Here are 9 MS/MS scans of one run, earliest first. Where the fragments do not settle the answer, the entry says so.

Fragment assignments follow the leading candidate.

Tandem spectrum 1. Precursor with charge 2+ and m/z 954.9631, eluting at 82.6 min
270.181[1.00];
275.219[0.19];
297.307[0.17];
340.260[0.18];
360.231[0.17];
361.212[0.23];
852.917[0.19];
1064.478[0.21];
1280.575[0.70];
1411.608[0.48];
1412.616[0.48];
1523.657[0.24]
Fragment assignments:
361.212: y3+ +DVK
1280.575: y12+
1411.608: y13+ +M
270.181: b3+ +GVL
1412.616: y13+ iso1
Top candidate: GVLVQMSESSTGAYHDVK isolated at M+1, probability 0.60

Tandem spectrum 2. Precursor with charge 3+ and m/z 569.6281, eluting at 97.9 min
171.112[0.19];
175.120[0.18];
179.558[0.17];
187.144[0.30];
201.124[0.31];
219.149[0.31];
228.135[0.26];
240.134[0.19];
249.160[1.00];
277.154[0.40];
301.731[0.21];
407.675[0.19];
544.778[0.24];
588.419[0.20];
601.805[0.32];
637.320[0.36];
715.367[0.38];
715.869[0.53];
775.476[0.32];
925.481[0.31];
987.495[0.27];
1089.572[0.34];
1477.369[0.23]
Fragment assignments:
925.481: y8+
544.778: y9++ +Y
601.805: y10++ +N
637.320: y11++ +A
715.367: y13++ +GV
277.154: b2+ +YL
249.160: a2+
171.112: internal-LG
228.135: internal-GVA
715.869: y13++ iso1
Top candidate: YLGVANYGYRPTFGK isolated at M+1, probability 0.90

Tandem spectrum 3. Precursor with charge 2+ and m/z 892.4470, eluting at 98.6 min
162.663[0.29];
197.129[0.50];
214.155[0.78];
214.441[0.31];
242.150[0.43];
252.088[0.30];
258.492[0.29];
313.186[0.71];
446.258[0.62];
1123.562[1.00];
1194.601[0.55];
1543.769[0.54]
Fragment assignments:
446.258: y3+ +LE(+57.02)K
1123.562: y10+
1194.601: y11+ +A
242.150: b2+ +QI
313.186: b3+ +A
214.155: a2+
Top candidate: QIAYNAGYDGSVVLE(+57.02)K, probability 0.35

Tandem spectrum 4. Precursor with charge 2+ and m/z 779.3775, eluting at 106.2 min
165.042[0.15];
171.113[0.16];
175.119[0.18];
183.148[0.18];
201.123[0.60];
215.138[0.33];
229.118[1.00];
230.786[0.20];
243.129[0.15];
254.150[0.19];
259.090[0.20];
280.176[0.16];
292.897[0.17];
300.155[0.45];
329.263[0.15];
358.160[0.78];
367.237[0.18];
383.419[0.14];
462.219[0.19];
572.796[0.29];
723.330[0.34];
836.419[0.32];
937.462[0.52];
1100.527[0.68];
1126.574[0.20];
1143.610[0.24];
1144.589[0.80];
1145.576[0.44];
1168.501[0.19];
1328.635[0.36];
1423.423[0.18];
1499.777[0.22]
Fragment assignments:
462.219: y4+
723.330: y6+ +NF
836.419: y7+ +L
937.462: y8+ +T
1100.527: y9+ +Y
1328.635: y11+ +EV
229.118: b2+ +VE
358.160: b3+ +E
201.123: a2+
215.138: internal-TL
259.090: internal-EE
Top candidate: VEEVYTLNFEEGK isolated at M+1, probability 0.99

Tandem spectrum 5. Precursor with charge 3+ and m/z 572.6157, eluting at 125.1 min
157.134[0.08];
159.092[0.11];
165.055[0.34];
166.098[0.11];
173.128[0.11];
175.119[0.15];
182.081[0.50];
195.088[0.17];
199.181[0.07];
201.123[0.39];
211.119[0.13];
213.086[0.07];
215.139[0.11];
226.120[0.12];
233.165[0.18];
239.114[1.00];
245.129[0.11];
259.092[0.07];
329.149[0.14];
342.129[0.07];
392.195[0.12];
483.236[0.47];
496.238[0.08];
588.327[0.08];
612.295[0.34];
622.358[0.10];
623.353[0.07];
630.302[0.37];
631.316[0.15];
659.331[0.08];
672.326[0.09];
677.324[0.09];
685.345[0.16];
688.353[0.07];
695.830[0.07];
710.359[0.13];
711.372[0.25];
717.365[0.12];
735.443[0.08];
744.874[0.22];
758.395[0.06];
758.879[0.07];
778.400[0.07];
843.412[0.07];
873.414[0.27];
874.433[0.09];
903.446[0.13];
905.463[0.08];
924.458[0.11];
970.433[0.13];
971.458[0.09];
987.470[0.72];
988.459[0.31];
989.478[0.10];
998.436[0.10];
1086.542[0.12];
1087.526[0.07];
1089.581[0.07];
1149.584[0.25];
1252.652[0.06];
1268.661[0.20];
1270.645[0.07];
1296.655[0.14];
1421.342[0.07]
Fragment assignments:
182.081: y1+ +Y
329.149: y2+ +F
710.359: y5+ +RPQ
873.414: y6+ +Y
987.470: y7+ +N
1086.542: y8+ +V
239.114: b2+ +HT
483.236: b4+ +PF
630.302: b5+ +F
843.412: b7+ +VN
970.433: y7-NH3+
612.295: b5-H2O+
711.372: b6-H2O+
988.459: b8-H2O+
685.345: b11-H2O++
758.879: b12-H2O++
211.119: a2+
226.120: internal-PQ
245.129: internal-PF
392.195: internal-PFF
Top candidate: HTPFFVNYRPQFY, probability 0.99

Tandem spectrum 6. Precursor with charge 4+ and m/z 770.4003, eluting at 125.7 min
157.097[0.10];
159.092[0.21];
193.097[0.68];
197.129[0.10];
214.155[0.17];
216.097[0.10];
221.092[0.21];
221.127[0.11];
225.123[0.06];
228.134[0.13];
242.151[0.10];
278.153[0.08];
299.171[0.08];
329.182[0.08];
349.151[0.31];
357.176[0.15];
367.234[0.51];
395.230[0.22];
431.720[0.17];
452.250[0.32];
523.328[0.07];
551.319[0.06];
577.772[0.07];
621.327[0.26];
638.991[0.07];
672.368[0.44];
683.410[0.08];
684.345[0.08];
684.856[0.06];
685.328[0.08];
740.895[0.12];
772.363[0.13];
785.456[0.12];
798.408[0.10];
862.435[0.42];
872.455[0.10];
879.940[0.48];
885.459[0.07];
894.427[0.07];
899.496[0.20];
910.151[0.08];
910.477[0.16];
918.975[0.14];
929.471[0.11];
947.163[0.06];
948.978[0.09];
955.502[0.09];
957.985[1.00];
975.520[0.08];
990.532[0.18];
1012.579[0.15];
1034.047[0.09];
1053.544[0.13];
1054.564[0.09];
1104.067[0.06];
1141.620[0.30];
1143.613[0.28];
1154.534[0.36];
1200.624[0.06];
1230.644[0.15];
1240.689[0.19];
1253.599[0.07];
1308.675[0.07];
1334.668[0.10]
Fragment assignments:
672.368: y6+
785.456: y7+ +L
899.496: y8+ +N
1012.579: y9+ +L
1141.620: y10+ +E
1240.689: y11+ +V
885.459: y16++
990.532: y18++ +PL
1200.624: y21++ +YEK
872.455: y23+++ +SQ
910.151: y24+++ +I
221.092: b2+ +GY
349.151: b3+ +Q
193.097: a2+
329.182: internal-QIS
357.176: internal-ELN
159.092: Imm-W
910.477: y24+++ iso1
Top candidate: GYQISQYEKPLATNGWVELNLPNGEKK isolated at M+2, probability 0.98

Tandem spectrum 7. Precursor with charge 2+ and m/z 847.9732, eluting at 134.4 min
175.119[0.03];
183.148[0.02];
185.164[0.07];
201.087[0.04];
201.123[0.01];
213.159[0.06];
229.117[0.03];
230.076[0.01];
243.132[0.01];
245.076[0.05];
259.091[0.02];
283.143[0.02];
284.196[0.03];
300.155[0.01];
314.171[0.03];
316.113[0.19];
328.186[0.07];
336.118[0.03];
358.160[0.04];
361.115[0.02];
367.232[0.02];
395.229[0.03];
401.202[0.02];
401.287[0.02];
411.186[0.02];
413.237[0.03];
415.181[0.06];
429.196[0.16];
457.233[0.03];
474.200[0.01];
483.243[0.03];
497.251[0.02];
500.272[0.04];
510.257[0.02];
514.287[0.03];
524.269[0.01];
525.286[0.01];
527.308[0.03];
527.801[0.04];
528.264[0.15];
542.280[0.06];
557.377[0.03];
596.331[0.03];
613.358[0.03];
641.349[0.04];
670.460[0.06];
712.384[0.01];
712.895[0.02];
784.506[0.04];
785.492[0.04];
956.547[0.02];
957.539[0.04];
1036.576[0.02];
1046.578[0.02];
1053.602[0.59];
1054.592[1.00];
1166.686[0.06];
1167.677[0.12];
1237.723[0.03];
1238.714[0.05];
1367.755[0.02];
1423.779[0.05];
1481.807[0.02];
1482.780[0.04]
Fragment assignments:
175.119: y1+ +R
401.287: y3+ +LL
557.377: y5+ +GV
670.460: y6+ +I
785.492: y7+ +N(+0.98)
957.539: y9+ +GD
1054.592: y10+ +P
527.801: y10++
1167.677: y11+ +L
1238.714: y12+ +A
1367.755: y13+ +E
1482.780: y14+ +D
213.159: b2+ +VL
328.186: b3+ +D
457.233: b4+ +E
528.264: b5+ +A
641.349: b6+ +L
1036.576: y10-H2O+
510.257: b5-H2O+
185.164: a2+
500.272: a5+
613.358: a6+
201.087: internal-EA
201.123: internal-LD-CO
229.117: internal-LD
245.076: internal-DE
314.171: internal-EAL
316.113: internal-DEA
358.160: internal-LDE
429.196: internal-LDEA
Top candidate: VLDEALPGDN(+0.98)IGVLLR, probability 0.95

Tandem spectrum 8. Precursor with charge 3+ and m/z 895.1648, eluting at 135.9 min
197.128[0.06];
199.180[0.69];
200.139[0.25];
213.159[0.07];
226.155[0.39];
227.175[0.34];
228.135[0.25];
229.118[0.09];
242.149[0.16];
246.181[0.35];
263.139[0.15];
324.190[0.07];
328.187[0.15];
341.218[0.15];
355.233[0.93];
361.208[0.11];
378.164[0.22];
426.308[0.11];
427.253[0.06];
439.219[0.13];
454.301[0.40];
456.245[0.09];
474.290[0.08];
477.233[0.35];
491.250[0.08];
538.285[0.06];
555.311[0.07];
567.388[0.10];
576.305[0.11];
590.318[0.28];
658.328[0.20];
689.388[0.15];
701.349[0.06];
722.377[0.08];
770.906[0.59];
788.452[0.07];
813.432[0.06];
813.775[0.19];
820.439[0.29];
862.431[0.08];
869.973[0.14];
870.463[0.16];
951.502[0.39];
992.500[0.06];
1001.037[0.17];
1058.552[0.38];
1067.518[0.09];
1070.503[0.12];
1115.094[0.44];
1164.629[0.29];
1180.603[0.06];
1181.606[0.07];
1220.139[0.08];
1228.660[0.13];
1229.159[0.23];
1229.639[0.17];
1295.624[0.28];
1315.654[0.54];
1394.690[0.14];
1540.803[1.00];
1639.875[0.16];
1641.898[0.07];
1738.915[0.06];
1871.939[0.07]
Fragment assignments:
246.181: y2+ +VK
361.208: y3+ +D
474.290: y4+ +L
862.431: y7+ +EC(+57.02)V
1315.654: y11+
658.328: y11++
722.377: y12++ +K
1540.803: y13+ +P
770.906: y13++
1639.875: y14+ +V
820.439: y14++
869.973: y15++ +V
951.502: y16++ +Y
1001.037: y17++ +V
1058.552: y18++ +D
1115.094: y19++ +I
1164.629: y20++ +V
1228.660: y21++ +Q
227.175: b2+ +LL
355.233: b3+ +Q
454.301: b4+ +V
567.388: b5+ +I
1220.139: y21-NH3++
199.180: a2+
426.308: a4+
197.128: internal-VP
200.139: internal-QV-CO
213.159: internal-VI
226.155: internal-PK
228.135: internal-QV
229.118: internal-ID
242.149: internal-LQ
263.139: internal-VY
328.187: internal-VID
341.218: internal-LQV
378.164: internal-DVY
427.253: internal-VIDV
456.245: internal-QVID
477.233: internal-DVYV
491.250: internal-IDVY
1229.159: y21++ iso1
Top candidate: LLQVIDVYVVPKPNLEEC(+57.02)VLDVK isolated at M+1, probability 0.99

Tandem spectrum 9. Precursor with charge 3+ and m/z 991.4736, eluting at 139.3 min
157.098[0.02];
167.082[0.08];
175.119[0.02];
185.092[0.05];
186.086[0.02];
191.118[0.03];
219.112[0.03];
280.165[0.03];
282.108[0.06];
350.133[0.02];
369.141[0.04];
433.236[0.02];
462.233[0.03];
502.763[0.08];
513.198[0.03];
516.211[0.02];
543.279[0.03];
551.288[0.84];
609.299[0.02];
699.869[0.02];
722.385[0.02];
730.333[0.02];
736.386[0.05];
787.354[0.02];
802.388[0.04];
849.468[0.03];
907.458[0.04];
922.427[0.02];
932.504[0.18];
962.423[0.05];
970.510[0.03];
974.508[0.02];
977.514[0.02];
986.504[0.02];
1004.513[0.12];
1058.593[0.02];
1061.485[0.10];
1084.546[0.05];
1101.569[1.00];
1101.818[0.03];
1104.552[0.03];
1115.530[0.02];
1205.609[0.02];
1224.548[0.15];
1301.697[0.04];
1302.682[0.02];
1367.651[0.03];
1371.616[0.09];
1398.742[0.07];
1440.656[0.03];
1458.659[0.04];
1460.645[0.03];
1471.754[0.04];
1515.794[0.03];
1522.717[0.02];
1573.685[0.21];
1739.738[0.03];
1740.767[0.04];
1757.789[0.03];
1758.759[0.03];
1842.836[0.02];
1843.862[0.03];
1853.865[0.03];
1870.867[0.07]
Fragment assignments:
175.119: y1+ +R
462.233: y4+ +ESA
609.299: y5+ +F
722.385: y6+ +L
907.458: y8+ +NA
1004.513: y9+ +P
502.763: y9++
1101.569: y10+ +P
551.288: y10++
1301.697: y12+ +SI
1398.742: y13+ +P
699.869: y13++
219.112: b2+ +AF
802.388: b7+
962.423: b8+ +C(+57.02)
1061.485: b9+ +V
1224.548: b10+ +Y
1371.616: b11+ +F
1458.659: b12+ +S
1573.685: b13+ +D
787.354: b13++
1757.789: b15+ +PS
1870.867: b16+ +I
986.504: y9-H2O+
1084.546: y10-NH3+
1440.656: b12-H2O+
1739.738: b15-H2O+
191.118: a2+
157.098: internal-PS-CO
167.082: internal-PS-H2O
185.092: internal-PS
186.086: internal-NA
350.133: internal-FSD
513.198: internal-YFSD
Top candidate: AFEGIFHC(+57.02)VYFSDPSIPPNALFESAR isolated at M+1, probability 0.99

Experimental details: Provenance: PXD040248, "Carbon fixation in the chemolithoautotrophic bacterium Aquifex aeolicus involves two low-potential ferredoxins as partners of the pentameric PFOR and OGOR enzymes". The sample analysed here came from Aquifex aeolicus. Recorded for this sample: strain: VF5; material: cells; medium: SME mineral medium with H2/CO2 and thiosulfate; time: late exponential phase; extract: soluble fraction. Digest: trypsin. The mass spectrometer used was Q Exactive, with HCD as the fragmentation method.